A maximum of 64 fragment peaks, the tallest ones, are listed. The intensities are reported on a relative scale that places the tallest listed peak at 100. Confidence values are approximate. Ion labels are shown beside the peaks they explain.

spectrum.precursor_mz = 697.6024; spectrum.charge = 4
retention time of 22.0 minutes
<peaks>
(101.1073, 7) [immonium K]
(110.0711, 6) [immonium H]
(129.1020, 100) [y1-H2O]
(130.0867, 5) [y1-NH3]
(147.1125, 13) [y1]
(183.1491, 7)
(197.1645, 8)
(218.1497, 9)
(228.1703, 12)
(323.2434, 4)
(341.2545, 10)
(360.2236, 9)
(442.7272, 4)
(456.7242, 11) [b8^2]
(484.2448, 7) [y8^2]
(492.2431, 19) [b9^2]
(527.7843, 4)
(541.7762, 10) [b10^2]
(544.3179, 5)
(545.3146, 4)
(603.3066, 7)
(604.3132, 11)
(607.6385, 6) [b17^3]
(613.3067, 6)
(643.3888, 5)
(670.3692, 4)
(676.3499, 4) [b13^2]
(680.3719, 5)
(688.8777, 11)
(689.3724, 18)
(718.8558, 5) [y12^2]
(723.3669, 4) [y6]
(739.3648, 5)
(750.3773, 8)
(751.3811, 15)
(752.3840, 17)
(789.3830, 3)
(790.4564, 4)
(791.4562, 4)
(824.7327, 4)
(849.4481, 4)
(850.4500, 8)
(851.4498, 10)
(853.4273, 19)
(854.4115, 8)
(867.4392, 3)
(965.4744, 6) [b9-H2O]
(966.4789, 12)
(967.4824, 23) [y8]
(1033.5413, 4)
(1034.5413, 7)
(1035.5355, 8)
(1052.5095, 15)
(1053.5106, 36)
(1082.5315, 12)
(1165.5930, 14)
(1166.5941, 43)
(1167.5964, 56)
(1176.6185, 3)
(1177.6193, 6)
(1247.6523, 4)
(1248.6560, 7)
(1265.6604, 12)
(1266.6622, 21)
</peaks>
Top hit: STKDIETHAVPTAPEKDPFADDFKK [0.90]
PTMs: none
Elemental formula: C124H191N31O42
Monoisotopic mass: 2786.3763 Da
Precursor error: +1.5 ppm
Matched intensity: 30%
Backbone bonds with an ion: 7 of 24
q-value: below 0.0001
Protein match: Uncharacterized protein (Amuc_1385, B2UKT6)
Location: 144-168
Taxon: Akkermansia muciniphila
Further peaks fit a co-eluting peptide: KVISDVFGADAAAK, 2+, precursor 696.38. Ions: y2 218.15, b2 228.17, b3 341.25, y4 360.22, y7 603.31, y8 750.38, y9 849.45

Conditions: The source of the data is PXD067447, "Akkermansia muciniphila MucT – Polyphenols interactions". Taxon: Akkermansia muciniphila ATCC BAA-835. Conditions of this sample: strain: MucT (ATCC BAA-835); material: cells; medium: basal medium; treatment: vehicle control; time: 21 h. Digest: trypsin. Which instrument and fragmentation? Orbitrap Exploris 480 and HCD.